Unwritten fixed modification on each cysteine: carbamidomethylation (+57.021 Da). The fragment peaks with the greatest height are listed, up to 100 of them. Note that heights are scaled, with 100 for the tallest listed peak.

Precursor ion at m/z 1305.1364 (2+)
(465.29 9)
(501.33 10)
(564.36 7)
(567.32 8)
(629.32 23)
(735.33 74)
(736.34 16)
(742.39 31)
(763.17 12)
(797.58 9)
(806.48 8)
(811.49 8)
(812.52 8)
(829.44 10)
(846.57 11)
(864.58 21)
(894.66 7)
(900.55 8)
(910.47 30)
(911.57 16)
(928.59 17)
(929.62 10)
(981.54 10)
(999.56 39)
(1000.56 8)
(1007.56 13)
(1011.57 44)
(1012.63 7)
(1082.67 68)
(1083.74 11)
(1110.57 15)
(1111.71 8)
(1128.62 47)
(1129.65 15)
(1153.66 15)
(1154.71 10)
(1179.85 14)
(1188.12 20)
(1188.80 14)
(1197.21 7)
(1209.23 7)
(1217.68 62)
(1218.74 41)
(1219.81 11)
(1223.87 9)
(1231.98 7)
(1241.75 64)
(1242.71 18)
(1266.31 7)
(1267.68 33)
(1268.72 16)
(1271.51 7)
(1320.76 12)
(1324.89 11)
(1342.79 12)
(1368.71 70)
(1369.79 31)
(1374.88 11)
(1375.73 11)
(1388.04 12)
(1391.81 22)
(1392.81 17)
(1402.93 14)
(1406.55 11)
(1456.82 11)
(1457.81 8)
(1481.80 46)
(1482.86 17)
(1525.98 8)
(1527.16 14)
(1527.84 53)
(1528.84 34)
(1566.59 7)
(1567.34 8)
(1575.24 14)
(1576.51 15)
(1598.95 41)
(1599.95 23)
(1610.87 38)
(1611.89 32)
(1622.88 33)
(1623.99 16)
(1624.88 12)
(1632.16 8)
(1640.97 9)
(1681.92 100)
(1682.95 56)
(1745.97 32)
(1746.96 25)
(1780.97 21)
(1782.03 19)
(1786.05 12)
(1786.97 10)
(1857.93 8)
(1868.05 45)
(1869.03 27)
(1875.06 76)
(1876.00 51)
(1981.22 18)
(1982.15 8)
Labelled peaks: 1681.92 [y16] | 1875.06 [b17] | 735.33 [y7] | 1368.71 [y13] | 1082.67 [y10] | 1241.75 [b11] | 1682.95 [y16 13C] | 1527.84 [b14] | 1876.00 [b17 13C] | 1128.62 [b10] | 1481.80 [y14] | 1868.05 [y18] | 1011.57 [y9] | 1598.95 [b15] | 999.56 [b9] | 1610.87 [y15] | 1528.84 [b14 13C] | 1267.68 [y12] | 1745.97 [b16] | 1611.89 [y15 13C] | 742.39 [b6] | 1369.79 [y13 13C] | 910.47 [b8-H2O] | 1869.03 [y18 13C] | 1746.96 [b16 13C] | 629.32 [b5] | 1599.95 [b15 13C] | 864.58 [y8] | 1780.97 [y17] | 1782.03 [y17 13C] | 1242.71 [b11 13C] | 1981.22 [y19] | 928.59 [b8] | 1482.86 [y14 13C] | 1268.72 [y12 13C] | 736.34 [y7 13C] | 1153.66 [y11] | 1129.65 [b10 13C] | 1110.57 [b10-H2O] | 1342.79 [b12] | 1456.82 [b13] | 846.57 [y8-H2O] | 1083.74 [y10 13C] | 929.62 [b8 13C] | 1154.71 [y11 13C] | 501.33 [b4] | 829.44 [b7] | 981.54 [b9-H2O] | 900.55 [a8] | 567.32 [y5] | 812.52 [b7-NH3] | 1000.56 [b9 13C] | 1457.81 [b13 13C] | 1982.15 [y19 13C] | 811.49 [b7-H2O] | 1857.93 [b17-NH3] | 1012.63 [y9 13C]
Peptide call: AYHEQLSVAEITNAAFEPASMMAK (prob. 0.90)
Elemental formula: C114H177N29O37S2 | Theoretical neutral mass: 2608.2302 Da | Mass error: +10.8 ppm | Matched intensity: 73% | Bond coverage: 15 of 23 | Precursor neutral mass: 2608.258 Da | Stretches of unproven order: A1-E4, P18-A19, S20-K24

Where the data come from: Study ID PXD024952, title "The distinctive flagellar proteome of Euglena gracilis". Source species: Euglena gracilis. Recorded for this sample: strain: Z1; medium: Hutner's medium; material: flagellar fraction. Digestion enzyme: trypsin. Measured on LTQ Orbitrap Velos (CID). Fragment masses are of low resolution, good to about 0.5 m/z.